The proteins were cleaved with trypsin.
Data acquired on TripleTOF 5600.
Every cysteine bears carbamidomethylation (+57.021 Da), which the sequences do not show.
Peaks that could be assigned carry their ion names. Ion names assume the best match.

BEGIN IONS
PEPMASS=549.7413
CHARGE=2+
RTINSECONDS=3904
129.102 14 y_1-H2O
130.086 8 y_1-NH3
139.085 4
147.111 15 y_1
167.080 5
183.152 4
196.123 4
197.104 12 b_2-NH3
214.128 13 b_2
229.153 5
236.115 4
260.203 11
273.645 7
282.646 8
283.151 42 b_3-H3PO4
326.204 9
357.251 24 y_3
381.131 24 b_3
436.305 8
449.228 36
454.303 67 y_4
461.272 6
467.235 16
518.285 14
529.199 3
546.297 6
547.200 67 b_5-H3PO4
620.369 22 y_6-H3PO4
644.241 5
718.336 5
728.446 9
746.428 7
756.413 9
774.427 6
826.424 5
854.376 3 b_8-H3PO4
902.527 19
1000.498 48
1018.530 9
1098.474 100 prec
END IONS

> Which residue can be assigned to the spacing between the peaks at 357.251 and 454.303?
A residue mass of 97.053, that of proline (P), matches the observed gap of 97.052.

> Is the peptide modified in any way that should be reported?
Yes (phosphorylation on S3 and phosphorylation on S5).

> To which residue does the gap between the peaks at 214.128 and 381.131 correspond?
Observed difference: 167.003. Matching residue: serine (S) with phosphorylation. Residue mass: 166.998.

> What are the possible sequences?
GRS(ph)PS(ph)PPLK, probability 99%